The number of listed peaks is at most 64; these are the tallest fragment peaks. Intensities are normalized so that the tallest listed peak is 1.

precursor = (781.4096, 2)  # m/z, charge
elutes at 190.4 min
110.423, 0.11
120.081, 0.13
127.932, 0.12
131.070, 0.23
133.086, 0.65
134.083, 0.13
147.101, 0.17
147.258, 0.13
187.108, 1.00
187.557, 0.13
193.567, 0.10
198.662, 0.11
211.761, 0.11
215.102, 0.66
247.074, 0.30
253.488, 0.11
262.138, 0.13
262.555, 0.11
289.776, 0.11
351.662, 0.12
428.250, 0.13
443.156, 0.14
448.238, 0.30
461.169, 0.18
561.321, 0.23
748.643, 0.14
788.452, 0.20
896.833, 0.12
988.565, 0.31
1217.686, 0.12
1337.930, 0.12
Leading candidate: DVMDLSLNLLSVDK
Probability correct: 0.99
Modifications: none
Elemental formula: C67H116N16O24S
Error: -1.4 ppm
Share of listed intensity explained: 54%
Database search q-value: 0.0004
Protein match: Protein 4.2 (Epb42, A6HPL9)
Position in protein: 187-200
Assignments:
y2+ 262.138
y4+ 448.238
y5+ 561.321
y7+ 788.452
y9+ 988.565
b2+ 215.102
b4+ 461.169
b4-H2O+ 443.156
a2+ 187.108
internal MD 247.074
internal LSLN 428.250

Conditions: The origin of the sample is Rattus norvegicus. Recorded for this sample: strain: Wistar; material: cerebrospinal fluid extracellular vesicles; extract: size-exclusion EV isolation, RIPA lysis, tryptic digest. The protease here was trypsin. Note that the instrument was Q Exactive HF-X.